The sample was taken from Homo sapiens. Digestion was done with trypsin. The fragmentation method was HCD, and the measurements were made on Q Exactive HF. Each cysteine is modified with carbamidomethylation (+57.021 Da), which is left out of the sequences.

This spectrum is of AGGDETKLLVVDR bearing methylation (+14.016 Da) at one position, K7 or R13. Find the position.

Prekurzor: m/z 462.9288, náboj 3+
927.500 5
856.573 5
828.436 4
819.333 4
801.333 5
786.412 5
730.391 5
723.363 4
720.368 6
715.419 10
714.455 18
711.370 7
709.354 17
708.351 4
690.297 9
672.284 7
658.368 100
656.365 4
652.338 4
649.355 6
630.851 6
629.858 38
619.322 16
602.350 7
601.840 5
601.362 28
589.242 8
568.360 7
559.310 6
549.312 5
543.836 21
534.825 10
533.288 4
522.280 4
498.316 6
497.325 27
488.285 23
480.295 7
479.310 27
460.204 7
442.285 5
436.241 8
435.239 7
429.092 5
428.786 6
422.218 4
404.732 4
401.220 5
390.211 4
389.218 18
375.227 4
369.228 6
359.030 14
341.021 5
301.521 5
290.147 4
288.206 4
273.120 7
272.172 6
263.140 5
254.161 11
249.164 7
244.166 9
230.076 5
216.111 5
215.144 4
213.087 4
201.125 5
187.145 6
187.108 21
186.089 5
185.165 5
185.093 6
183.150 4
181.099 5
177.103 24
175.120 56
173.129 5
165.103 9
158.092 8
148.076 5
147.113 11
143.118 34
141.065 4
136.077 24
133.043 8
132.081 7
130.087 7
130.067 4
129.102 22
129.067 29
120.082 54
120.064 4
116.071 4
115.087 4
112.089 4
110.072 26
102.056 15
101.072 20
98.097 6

The ion evidence from y1 at 175.120, y4 at 488.285 and y6 at 714.455 matches a modified K7 and not a modification on R13. The modification lies on K7, hence AGGDETK[Methyl]LLVVDR.

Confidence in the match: 0.90
Fragment matches:
  175.120 y1
  290.147 y2
  389.218 y3
  488.285 y4
  714.455 y6
  856.573 y7
  428.786 y7^2+
  479.310 y8^2+
  543.836 y9^2+
  629.858 y11^2+
  658.368 y12^2+
  129.067 b2
  186.089 b3
  549.312 b11^2+
  273.120 y2-NH3
  534.825 y9-H2O^2+
  101.072 a2
  158.092 a3
  230.076 internal GGD
  102.056 Imm-E